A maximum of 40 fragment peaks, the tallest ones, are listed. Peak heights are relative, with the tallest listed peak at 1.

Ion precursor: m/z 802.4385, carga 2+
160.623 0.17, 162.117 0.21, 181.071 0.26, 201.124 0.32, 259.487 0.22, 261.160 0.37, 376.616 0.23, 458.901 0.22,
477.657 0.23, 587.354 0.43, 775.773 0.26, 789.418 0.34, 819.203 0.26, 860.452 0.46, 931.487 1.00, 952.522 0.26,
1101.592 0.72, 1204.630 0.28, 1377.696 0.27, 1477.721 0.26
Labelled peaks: 587.35: y5+, 789.42: y7+, 860.45: y8+, 931.49: y9+, 1101.59: y11+, 261.16: b2+
Proposed peptide: FILEGIAASN[Deamidated]GLELR, probability 90%
Mods: deamidation on N10
Elemental formula: C72H118N18O23
Calculated mass: 1602.8617 Da
Mass error: +0.5 ppm
Share of listed intensity explained: 49%
Backbone bonds with an ion: 6 of 14
Species: Ferrimicrobium acidiphilum

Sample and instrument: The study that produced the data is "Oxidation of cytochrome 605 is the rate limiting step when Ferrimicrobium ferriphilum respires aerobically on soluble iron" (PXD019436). The biological source of the sample is Ferrimicrobium acidiphilum DSM 19497. The sample: strain: DSM 19497; material: cells. The proteins were cleaved with trypsin. The mass spectrometer used was Orbitrap Fusion, with HCD as the fragmentation method.